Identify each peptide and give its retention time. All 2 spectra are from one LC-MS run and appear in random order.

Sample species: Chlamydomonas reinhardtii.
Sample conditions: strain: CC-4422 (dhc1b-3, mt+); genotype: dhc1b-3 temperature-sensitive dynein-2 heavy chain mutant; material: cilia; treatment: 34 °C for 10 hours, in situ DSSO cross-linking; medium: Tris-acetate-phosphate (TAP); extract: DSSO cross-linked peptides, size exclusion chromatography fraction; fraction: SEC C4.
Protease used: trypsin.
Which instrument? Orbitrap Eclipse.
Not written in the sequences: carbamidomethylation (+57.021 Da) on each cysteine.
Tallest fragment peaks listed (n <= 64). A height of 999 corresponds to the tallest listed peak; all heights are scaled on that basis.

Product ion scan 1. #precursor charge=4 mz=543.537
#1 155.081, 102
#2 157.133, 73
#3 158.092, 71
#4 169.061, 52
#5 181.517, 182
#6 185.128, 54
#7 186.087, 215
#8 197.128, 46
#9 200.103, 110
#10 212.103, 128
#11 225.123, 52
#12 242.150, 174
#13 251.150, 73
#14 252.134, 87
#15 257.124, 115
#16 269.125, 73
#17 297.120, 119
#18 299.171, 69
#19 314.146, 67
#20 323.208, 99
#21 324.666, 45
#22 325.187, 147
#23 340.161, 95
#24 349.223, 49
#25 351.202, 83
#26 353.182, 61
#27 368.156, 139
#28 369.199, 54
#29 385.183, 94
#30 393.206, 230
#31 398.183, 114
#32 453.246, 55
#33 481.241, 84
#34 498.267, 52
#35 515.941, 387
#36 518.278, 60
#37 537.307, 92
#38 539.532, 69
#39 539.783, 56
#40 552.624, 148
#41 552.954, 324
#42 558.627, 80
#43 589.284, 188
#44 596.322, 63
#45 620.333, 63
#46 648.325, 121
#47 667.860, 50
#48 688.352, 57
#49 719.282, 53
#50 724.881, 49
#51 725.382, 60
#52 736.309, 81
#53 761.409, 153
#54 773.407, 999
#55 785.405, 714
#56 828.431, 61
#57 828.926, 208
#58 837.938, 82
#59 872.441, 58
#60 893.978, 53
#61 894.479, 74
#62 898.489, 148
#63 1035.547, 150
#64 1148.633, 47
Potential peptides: {"GAANALQPNWLHLPVGYHGR": "99%"}
Annotation:
ion	m/z
y(13)++	773.407
y(7)	785.405
y(13)+++	515.941
y(7)++	393.206
internal-AN	186.087
y(14)-NH3++	828.926
y(5)	589.284
internal-LQ	242.150
internal-PNWLHL	761.409
y(9)	1035.547
y(8)	898.489
b(5)-NH3	368.156
internal-PN	212.103
internal-PNWLH	648.325
b(4)-NH3	297.120
internal-AAN	257.124
internal-PNW	398.183
b(3)	200.103
internal-QPN	340.161
b(5)	385.183
b(6)-NH3	481.241
y(14)+++	558.627
y(15)++ isotope	894.479
internal-LH	251.150
internal-AL-CO	157.133
y(1)-NH3	158.092
internal-NAL	299.171
b(4)	314.146
y(15)+++	596.322
y(9)++	518.278
y(12)++ isotope	725.382
y(6)	688.352
internal-LQPN	453.246
internal-AL	185.128
y(3)	369.199
y(15)++	893.978
b(6)	498.267
y(11)++	667.860
y(12)++	724.881
y(10)	1148.633
internal-PV	197.128
RT: 50.2 min

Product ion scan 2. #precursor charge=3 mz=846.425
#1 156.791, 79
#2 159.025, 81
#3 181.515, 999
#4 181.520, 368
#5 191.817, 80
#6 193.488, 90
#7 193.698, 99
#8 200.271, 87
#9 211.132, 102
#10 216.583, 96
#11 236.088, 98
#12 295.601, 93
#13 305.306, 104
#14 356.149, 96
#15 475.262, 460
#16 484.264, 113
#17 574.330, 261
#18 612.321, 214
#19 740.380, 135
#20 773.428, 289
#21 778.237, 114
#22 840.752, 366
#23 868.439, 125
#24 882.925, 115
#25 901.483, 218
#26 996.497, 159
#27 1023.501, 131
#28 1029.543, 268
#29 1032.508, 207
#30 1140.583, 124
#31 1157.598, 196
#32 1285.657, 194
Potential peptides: {"GRQAAQQQQQQQQQQQAVGSGVR": "99%"}
Annotation:
ion	m/z
y(5)	475.262
precursor-NH3+++	840.752
y(8)	773.428
y(10)	1029.543
y(6)	574.330
y(9)	901.483
b(6)	612.321
y(11)	1157.598
y(12)	1285.657
b(9)	996.497
b(7)	740.380
b(18)-NH3++	1023.501
b(8)	868.439
y(11)-NH3	1140.583
b(15)++	882.925
b(5)	484.264
RT: 13.7 min